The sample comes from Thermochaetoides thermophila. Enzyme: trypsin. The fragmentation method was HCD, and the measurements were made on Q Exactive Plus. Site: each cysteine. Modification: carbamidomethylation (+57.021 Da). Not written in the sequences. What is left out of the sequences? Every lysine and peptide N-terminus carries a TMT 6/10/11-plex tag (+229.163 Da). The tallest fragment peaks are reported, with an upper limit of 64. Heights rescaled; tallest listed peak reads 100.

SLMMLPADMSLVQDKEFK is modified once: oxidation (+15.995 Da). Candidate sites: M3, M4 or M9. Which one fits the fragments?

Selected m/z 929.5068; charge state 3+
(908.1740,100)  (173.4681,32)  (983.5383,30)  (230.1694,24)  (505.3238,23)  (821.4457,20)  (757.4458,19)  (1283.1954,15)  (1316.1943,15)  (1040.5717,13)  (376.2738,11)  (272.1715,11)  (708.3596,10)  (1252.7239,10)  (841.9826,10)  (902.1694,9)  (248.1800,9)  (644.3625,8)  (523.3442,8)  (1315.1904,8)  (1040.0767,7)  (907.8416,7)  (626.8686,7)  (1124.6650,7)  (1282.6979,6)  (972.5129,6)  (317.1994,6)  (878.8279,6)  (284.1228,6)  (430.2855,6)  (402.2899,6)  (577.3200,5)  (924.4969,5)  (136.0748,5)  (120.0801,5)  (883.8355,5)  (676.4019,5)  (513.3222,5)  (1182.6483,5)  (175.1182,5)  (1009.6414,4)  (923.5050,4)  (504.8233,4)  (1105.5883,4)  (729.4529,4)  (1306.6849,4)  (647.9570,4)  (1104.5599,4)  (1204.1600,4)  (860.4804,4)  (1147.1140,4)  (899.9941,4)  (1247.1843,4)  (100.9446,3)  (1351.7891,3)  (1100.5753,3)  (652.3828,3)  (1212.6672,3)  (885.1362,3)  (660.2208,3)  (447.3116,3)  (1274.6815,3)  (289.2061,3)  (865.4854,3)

For b(3) at 577.3200 and y(15)++ at 1105.5883, M3 gives a match and placement on M4 gives none. Placement on M3 fits b(4) at 708.3596, b(5) at 821.4457 and y(13)++ at 983.5383; placement on M9 does not. The site turns out to be M3: SLM(ox)MLPADMSLVQDKEFK.

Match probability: 98%
Fragment annotation:
y(1) 376.2738
y(2) 523.3442
y(3) 652.3828
y(4) 1009.6414
y(4)++ 505.3238
y(5) 1124.6650
y(6) 1252.7239
y(6)++ 626.8686
y(7) 1351.7891
y(7)++ 676.4019
y(10)++ 841.9826
y(13)++ 983.5383
y(14)++ 1040.0767
y(15)++ 1105.5883
b(1) 317.1994
b(2) 430.2855
b(3) 577.3200
b(4) 708.3596
b(5) 821.4457
b(8) 1104.5599
b(3)-CH4SO 513.3222
b(4)-CH4SO 644.3625
b(5)-CH4SO 757.4458
a(1) 289.2061
a(2) 402.2899
p-CH4SO+++ 908.1740
p-H2O+++ 923.5050
int(PAD) 284.1228
immonium F 120.0801
whole tag 230.1694
y(14)++ isotope 1040.5717